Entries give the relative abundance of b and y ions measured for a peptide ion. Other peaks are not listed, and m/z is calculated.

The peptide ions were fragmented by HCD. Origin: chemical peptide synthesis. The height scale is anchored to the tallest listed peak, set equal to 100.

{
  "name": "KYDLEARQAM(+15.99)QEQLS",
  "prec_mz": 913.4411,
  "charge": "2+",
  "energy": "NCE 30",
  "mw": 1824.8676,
  "m_z": [106.050, 219.134, 292.166, 347.193, 407.193, 604.294, 611.798, 649.319, 675.827, 720.356, 740.348, 804.378, 860.920, 876.457, 1004.516, 1075.553, 1106.526, 1177.563, 1222.589, 1350.647, 1479.690],
  "i": [4, 6, 10, 7, 19, 4, 4, 12, 17, 6, 47, 100, 62, 11, 9, 10, 7, 10, 9, 5, 7],
  "assignment": ["y1", "y2", "b2", "y3", "b3", "y5", "b10^2", "b5", "b11^2", "b6", "b12^2", "b13^2", "b14^2", "b7", "b8", "b9", "y9", "y10", "b10", "b11", "b12"]
}

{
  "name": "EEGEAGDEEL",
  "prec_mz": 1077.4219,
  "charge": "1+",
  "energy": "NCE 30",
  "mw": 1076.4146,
  "m_z": [259.092, 316.114, 445.157, 633.273, 688.242, 817.285],
  "i": [100, 76, 53, 94, 85, 32],
  "assignment": ["b2", "b3", "b4", "y6", "b7", "b8"]
}

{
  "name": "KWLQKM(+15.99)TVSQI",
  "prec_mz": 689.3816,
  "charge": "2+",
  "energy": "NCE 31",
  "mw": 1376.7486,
  "m_z": [132.102, 260.160, 315.182, 347.193, 428.266, 466.755, 516.289, 556.324, 559.805, 623.834, 684.419, 694.344, 822.439, 831.455, 932.502, 950.498, 1031.571, 1063.582, 1118.603, 1249.661],
  "i": [14, 43, 36, 57, 43, 14, 14, 29, 14, 79, 36, 7, 29, 21, 21, 36, 100, 57, 50, 29],
  "assignment": ["y1", "y2", "b2", "y3", "b3", "b7^2", "b8^2", "b4", "b9^2", "b10^2", "b5", "y6", "y7", "b6", "b7", "y8", "b8", "y9", "b9", "y10"]
}

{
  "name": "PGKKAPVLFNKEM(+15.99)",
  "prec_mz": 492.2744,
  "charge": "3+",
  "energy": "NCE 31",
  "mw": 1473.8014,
  "m_z": [155.081, 166.053, 283.176, 290.184, 295.096, 339.719, 342.655, 396.261, 399.197, 411.271, 423.191, 469.795, 482.309, 497.257, 537.234, 579.361, 596.823, 655.385, 660.871, 678.430, 684.302, 689.382, 791.514, 797.386, 993.507],
  "i": [7, 11, 7, 20, 5, 71, 10, 61, 7, 7, 21, 7, 23, 4, 57, 4, 5, 7, 4, 28, 100, 17, 10, 55, 5],
  "assignment": ["b2", "y1", "b3", "b6^2", "y2", "b7^2", "y5^2", "b8^2", "y6^2", "b4", "y3", "b9^2", "b5", "y8^2", "y4", "b6", "y10^2", "b12^2", "y11^2", "b7", "y5", "y12^2", "b8", "y6", "y8"]
}

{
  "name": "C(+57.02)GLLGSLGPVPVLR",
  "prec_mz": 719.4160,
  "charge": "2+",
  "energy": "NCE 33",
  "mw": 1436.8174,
  "m_z": [175.119, 218.059, 288.203, 331.143, 444.228, 484.324, 501.249, 588.281, 680.445, 701.365, 737.467, 758.387, 850.551, 937.583, 954.508, 994.604, 1107.688, 1220.772, 1277.794],
  "i": [9, 37, 4, 100, 6, 27, 3, 3, 29, 2, 66, 1, 22, 21, 1, 85, 32, 2, 1],
  "assignment": ["y1", "b2", "y2", "b3", "b4", "y4", "b5", "b6", "y6", "b7", "y7", "b8", "y8", "y9", "b10", "y10", "y11", "y12", "y13"]
}

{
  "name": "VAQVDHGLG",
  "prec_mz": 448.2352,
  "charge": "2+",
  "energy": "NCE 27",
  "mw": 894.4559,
  "m_z": [171.113, 189.123, 299.171, 325.666, 354.177, 363.182, 383.204, 398.701, 410.719, 597.299, 650.326, 707.347, 725.358, 796.395],
  "i": [72, 4, 24, 4, 43, 24, 19, 10, 2, 65, 10, 39, 90, 100],
  "assignment": ["b2", "y2", "b3", "b6^2", "b7^2", "y7^2", "y4", "y8^2", "b8^2", "y6", "b6", "b7", "y7", "y8"]
}

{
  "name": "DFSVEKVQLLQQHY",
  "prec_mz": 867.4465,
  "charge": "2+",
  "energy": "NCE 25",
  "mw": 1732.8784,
  "m_z": [319.140, 350.135, 447.199, 575.257, 688.341, 736.399, 776.910, 801.425, 805.409, 809.933, 929.484, 933.468, 1028.552, 1156.647, 1159.636, 1285.690],
  "i": [75, 25, 25, 50, 50, 50, 100, 50, 50, 75, 50, 25, 50, 25, 25, 25],
  "assignment": ["y2", "b3", "y3", "y4", "y5", "y12^2", "b13^2", "y6", "b7", "y13^2", "y7", "b8", "y8", "y9", "b10", "y10"]
}